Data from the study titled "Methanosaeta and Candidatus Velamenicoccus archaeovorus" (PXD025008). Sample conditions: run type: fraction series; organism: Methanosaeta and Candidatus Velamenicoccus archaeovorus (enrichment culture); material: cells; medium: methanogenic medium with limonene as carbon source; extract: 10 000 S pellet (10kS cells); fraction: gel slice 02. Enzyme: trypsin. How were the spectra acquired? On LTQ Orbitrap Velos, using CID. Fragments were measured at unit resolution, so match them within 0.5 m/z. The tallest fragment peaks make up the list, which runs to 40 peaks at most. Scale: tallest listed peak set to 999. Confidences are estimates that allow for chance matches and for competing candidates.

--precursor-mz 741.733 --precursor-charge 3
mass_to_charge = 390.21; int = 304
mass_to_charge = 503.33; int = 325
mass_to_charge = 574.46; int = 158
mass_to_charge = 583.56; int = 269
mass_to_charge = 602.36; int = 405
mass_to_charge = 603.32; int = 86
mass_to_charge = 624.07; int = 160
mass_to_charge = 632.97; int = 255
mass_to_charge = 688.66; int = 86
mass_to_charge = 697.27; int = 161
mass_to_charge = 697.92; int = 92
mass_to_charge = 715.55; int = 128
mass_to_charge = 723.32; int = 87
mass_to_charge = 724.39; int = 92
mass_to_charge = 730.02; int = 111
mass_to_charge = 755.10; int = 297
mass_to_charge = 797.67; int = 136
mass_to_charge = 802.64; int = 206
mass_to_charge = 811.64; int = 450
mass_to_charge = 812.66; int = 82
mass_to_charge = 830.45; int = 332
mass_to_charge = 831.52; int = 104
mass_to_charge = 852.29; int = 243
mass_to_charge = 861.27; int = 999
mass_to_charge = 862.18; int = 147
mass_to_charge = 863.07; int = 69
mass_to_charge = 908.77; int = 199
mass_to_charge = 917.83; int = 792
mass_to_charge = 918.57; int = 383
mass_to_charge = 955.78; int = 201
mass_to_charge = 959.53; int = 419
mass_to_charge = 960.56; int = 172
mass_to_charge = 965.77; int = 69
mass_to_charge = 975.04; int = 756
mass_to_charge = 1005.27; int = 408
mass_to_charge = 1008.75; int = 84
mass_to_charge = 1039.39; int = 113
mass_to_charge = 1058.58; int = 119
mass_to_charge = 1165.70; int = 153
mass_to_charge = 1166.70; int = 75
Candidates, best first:
- LTVSVTHINEAVEDIVLNEK	99%
Molecular formula: C97H163N25O34; Theoretical neutral mass: 2222.1794 Da; Matched intensity: 74%; Bonds covered: 10 of 19
Annotation:
390.21: y3
503.33: y4
574.46: b11-H2O^2
583.56: b11^2
602.36: y5
603.32: y5 iso1
624.07: b12-H2O^2
632.97: b12^2
697.27: b13^2
715.55: y6
755.10: b14^2
802.64: b15-H2O^2
811.64: b15^2
830.45: y7
831.52: y7 iso1
861.27: b16^2
917.83: b17^2
955.78: y17^2
959.53: y8
960.56: y8 iso1
965.77: b18-H2O^2
1005.27: y18^2
1039.39: b19^2
1058.58: y9
1165.70: b11
1166.70: b11 iso1